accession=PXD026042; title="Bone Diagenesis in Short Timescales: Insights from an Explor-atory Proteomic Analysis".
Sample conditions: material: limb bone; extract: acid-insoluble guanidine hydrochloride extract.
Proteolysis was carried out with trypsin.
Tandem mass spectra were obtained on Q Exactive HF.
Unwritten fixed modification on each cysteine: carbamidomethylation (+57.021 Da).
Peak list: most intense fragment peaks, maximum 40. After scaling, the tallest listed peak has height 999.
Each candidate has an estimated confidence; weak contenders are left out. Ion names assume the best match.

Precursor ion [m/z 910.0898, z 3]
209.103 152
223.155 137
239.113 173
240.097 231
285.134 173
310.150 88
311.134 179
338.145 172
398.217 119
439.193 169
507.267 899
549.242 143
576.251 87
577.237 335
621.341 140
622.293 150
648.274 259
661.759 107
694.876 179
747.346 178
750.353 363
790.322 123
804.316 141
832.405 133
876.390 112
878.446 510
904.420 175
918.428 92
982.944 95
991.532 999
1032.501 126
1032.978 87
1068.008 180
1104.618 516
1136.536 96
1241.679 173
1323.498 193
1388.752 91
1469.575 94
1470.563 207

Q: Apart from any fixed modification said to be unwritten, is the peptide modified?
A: No, nothing to report.

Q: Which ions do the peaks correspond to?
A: y8 at 991.532; y4 at 507.267; y9 at 1104.618; y7 at 878.446; y6 at 750.353; b5-NH3 at 577.237; b6-NH3 at 648.274; b2-NH3 at 240.097; b13-NH3 at 1470.563; b12-NH3 at 1323.498; y18²⁺ at 1068.008; y11²⁺ at 694.876; b3-NH3 at 311.134; b7-NH3 at 747.346; precursor-NH3³⁺ at 904.420; b2-H2O at 239.113; internal FH at 285.134; y10 at 1241.679; internal AEH at 338.145; b4-H2O at 439.193; internal HA at 209.103; y5 at 622.293; b14-NH3²⁺ at 804.316; y10²⁺ at 621.341; y13²⁺ at 832.405; internal FHI at 398.217; b8-NH3 at 876.390; b12-H2O²⁺ at 661.759; y19²⁺ at 1136.536; y16²⁺ at 982.944; b13-H2O at 1469.575; y15²⁺ at 918.428; y11 at 1388.752; b3-H2O at 310.150; b5-H2O at 576.251

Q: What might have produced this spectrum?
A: QQAEHAVEGDCDFHILKQDGQFR, probability 99%

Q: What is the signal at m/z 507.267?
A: m/z 507.267 represents y4, namely the last 4 residues (GQFR), charge 1+.